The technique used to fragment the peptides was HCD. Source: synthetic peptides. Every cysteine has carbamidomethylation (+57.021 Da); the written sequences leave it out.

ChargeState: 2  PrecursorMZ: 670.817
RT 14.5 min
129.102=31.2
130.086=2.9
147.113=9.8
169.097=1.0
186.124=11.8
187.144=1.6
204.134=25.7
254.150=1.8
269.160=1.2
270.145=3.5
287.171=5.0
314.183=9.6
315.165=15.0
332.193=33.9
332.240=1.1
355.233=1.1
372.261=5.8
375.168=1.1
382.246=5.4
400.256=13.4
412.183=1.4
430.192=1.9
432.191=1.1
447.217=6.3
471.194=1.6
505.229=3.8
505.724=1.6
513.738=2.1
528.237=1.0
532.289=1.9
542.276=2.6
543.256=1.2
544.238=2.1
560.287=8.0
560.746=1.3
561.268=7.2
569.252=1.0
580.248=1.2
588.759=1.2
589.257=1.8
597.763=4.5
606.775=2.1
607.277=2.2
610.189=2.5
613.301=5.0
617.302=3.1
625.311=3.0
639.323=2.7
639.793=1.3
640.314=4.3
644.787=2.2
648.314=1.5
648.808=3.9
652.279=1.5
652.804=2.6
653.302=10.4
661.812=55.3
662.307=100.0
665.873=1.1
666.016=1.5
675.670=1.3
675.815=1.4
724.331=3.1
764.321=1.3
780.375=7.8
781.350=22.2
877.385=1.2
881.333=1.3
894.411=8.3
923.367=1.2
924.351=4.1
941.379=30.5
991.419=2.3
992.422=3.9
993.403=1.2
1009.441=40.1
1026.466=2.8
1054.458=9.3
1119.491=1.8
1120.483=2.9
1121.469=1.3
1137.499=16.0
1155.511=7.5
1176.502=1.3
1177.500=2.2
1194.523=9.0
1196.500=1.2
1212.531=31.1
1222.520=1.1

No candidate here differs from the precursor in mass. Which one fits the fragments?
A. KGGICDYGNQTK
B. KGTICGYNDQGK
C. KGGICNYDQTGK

B: KGTICGYNDQGK. Matched b and y fragment ions: 7 for A, 26 for B and 10 for C.

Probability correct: 99%
Fragment assignments: [(129.102, "y1-H2O"), (130.086, "y1-NH3"), (147.113, "y1"), (169.097, "b2-NH3"), (186.124, "b2"), (204.134, "y2"), (269.160, "b3-H2O"), (270.145, "b3-NH3"), (287.171, "b3"), (314.183, "y3-H2O"), (315.165, "y3-NH3"), (332.193, "y3"), (372.261, "a4"), (375.168, "internal TIC"), (382.246, "b4-H2O"), (400.256, "b4"), (430.192, "y4-NH3"), (432.191, "internal GTIC"), (447.217, "y4"), (471.194, "y8++"), (505.229, "b9++"), (532.289, "a5"), (542.276, "b5-H2O"), (543.256, "b5-NH3"), (544.238, "y5-NH3"), (560.287, "b5"), (560.746, "b10-NH3++"), (561.268, "y5"), (569.252, "b10++"), (588.759, "b11-H2O++"), (589.257, "b11-NH3++"), (597.763, "b11++"), (606.775, "y11++"), (607.277, "y11++ M+1"), (617.302, "b6"), (661.812, "precursor-H2O++"), (662.307, "precursor-NH3++"), (724.331, "y6"), (764.321, "y7-NH3"), (780.375, "b7"), (781.350, "y7"), (877.385, "b8-NH3"), (894.411, "b8"), (923.367, "y8-H2O"), (924.351, "y8-NH3"), (941.379, "y8"), (991.419, "b9-H2O"), (992.422, "b9-NH3"), (1009.441, "b9"), (1054.458, "y9"), (1119.491, "b10-H2O"), (1120.483, "b10-NH3"), (1137.499, "b10"), (1155.511, "y10"), (1176.502, "b11-H2O"), (1177.500, "b11-NH3"), (1194.523, "b11"), (1212.531, "y11")]